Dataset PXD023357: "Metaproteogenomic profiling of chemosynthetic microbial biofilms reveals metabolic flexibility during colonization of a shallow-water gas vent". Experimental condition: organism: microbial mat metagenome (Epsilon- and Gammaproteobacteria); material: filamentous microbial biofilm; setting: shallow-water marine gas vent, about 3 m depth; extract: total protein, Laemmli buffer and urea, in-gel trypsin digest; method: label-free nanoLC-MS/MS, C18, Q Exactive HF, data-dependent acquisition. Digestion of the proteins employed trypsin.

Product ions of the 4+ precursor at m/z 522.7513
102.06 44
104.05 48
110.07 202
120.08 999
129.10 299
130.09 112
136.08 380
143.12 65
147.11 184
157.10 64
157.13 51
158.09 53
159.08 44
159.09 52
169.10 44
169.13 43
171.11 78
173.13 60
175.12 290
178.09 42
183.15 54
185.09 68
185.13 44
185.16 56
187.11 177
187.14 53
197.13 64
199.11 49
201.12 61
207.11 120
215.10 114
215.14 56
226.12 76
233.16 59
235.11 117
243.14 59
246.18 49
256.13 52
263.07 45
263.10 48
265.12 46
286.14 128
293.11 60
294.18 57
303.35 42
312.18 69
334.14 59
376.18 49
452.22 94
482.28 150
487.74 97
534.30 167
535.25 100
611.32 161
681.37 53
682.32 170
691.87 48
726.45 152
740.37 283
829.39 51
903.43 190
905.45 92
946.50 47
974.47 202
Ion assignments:
- y1, 175.12
- y2, 312.18
- y4, 482.28
- y5, 611.32
- y6, 740.37
- y7, 903.43
- y7(2+), 452.22
- y8, 974.47
- y8(2+), 487.74
- b2, 243.14
- b4, 535.25
- b5, 682.32
- b6, 829.39
- y1-17, 158.09
- b2-17, 226.12
- internal-VA-28, 143.12
- internal-VA, 171.11
- internal-DV-28, 187.11
- internal-AY-28, 207.11
- internal-DV, 215.10
- internal-AY, 235.11
- internal-YE-28, 265.12
- internal-ADV, 286.14
- internal-YE, 293.11
- internal-FAD, 334.14
- Imm-E, 102.06
- Imm-H, 110.07
- Imm-F, 120.08
- Imm-Y, 136.08
Putative IDs:
1) NKYEFFADVAYEEGLHR (high)
PTMs: none
Molecular formula: C96H134N24O29
Calculated monoisotopic mass: 2086.9749 Da
Explained intensity: 65%
Cleavages seen: 11 of 16
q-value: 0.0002
Stretches of unproven order: N1-K2, Y3-E4, A7-V9, G14-L15